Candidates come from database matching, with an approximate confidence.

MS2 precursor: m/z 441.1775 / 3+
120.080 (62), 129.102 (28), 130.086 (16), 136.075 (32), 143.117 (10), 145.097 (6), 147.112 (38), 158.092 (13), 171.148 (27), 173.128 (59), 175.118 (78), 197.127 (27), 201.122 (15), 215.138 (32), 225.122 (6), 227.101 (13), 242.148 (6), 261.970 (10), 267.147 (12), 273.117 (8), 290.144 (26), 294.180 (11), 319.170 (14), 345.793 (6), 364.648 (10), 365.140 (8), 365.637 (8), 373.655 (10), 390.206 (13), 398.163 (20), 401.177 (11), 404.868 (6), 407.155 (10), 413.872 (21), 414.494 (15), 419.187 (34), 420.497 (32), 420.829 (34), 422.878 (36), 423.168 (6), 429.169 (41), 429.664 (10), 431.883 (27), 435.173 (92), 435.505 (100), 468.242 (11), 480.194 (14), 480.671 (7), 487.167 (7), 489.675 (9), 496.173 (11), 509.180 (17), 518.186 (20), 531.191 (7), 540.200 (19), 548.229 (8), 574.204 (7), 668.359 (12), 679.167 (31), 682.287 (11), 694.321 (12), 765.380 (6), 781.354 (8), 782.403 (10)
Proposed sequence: ELTYQTEEDR with a calcium ion in place of two protons (+37.947 Da) (unlocalised)
P(correct): 0.90
Observed mass: 1320.511 Da
Ions assigned:
120.080 62 ?
129.102 28 ?
130.086 16 ?
136.075 32 Y immonium
143.117 10 ?
145.097 6 ?
147.112 38 ?
158.092 13 y1-NH3
171.148 27 ?
173.128 59 ?
175.118 78 y1
197.127 27 ?
201.122 15 ?
215.138 32 a2
225.122 6 b2-H2O
227.101 13 ?
242.148 6 ?
261.970 10 ?
267.147 12 ?
273.117 8 y2-NH3
290.144 26 y2
294.180 11 ?
319.170 14 ?
345.793 6 ?
364.648 10 ?
365.140 8 ?
365.637 8 ?
373.655 10 ?
390.206 13 ?
398.163 20 y9(3+)
401.177 11 y3-H2O
404.868 6 ?
407.155 10 ?
413.872 21 ?
414.494 15 ?
419.187 34 y3
420.497 32 ?
420.829 34 ?
422.878 36 ?
423.168 6 ?
429.169 41 ?
429.664 10 ?
431.883 27 ?
435.173 92 precursor-H2O(3+)
435.505 100 precursor-NH3(3+)
468.242 11 ?
480.194 14 ?
480.671 7 y7-H2O(2+)
487.167 7 ?
489.675 9 y7(2+)
496.173 11 ?
509.180 17 ?
518.186 20 ?
531.191 7 y8-H2O(2+)
540.200 19 y8(2+)
548.229 8 ?
574.204 7 ?
668.359 12 ?
679.167 31 ?
682.287 11 ?
694.321 12 ?
765.380 6 ?
781.354 8 ?
782.403 10 ?

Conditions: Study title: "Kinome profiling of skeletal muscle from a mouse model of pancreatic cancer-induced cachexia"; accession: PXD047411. The sample analysed here came from Mus musculus. Sample conditions: strain: C57BL/6J; material: quadriceps muscle; extract: multiplexed kinase inhibitor bead enrichment. The peptides result from digestion with trypsin. Measured on Q Exactive HF (HCD).